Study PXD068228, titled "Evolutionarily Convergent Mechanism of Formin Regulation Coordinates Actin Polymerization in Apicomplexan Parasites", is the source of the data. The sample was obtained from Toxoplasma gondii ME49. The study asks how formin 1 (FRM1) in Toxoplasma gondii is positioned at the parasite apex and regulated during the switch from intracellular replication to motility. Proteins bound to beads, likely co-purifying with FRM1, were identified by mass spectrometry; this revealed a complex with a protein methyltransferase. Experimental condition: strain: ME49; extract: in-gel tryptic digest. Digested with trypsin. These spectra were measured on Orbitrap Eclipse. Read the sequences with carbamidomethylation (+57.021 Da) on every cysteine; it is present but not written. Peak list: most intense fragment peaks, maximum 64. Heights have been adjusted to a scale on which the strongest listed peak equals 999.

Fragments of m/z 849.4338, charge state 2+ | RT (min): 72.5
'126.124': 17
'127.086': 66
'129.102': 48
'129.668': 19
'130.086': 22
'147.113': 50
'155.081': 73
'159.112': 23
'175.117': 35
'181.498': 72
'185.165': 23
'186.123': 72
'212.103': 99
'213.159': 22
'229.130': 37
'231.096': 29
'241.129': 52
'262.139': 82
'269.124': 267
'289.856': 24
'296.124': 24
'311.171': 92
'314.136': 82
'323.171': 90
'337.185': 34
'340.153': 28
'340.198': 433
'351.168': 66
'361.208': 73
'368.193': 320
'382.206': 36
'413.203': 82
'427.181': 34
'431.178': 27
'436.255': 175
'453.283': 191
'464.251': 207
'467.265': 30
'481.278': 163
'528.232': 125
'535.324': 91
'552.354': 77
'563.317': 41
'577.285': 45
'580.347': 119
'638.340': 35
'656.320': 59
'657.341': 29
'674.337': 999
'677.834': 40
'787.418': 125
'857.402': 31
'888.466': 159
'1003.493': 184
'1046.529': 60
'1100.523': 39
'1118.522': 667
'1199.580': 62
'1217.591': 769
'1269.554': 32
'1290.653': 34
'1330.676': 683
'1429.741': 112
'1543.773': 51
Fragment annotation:
| m/z | ion |
|---|---|
| 147.11 | y1 |
| 262.14 | y2 |
| 361.21 | y3 |
| 577.29 | y5 |
| 674.34 | y6 |
| 787.42 | y7 |
| 888.47 | y8 |
| 1003.49 | y9 |
| 1118.52 | y10 |
| 1217.59 | y11 |
| 1330.68 | y12 |
| 1429.74 | y13 |
| 1543.77 | y14 |
| 155.08 | b2 |
| 269.12 | b3 |
| 368.19 | b4 |
| 481.28 | b5 |
| 580.35 | b6 |
| 129.10 | y1-H2O |
| 130.09 | y1-NH3 |
| 656.32 | y6-H2O |
| 1199.58 | y11-H2O |
| 351.17 | b4-NH3 |
| 464.25 | b5-NH3 |
| 563.32 | b6-NH3 |
| 127.09 | a2 |
| 241.13 | a3 |
| 340.20 | a4 |
| 453.28 | a5 |
| 552.35 | a6 |
| 185.17 | internal VL-CO |
| 212.10 | internal PN |
| 213.16 | internal VL |
| 296.12 | internal PSE-H2O |
| 311.17 | internal PNV |
| 314.14 | internal PSE |
| 413.20 | internal PSEV |
| 431.18 | internal VDDT |
| 528.23 | internal PSEVD |
Peptide call: GPNVLVDDTLPSEVDK (very strong, 99%)
Formula: C73H120N18O28
Monoisotopic mass: 1696.8519 Da
Mass error: +0.6 ppm
Backbone bonds with an ion: 13 of 15
Protein match: Elongation factor 2 family protein (TGME49_286080, S8GGS4)
Residues: 780-795
Species: Toxoplasma gondii
Measured neutral mass: 1696.853 Da
Order not fixed by the main ion series: G1-P2, S12-E13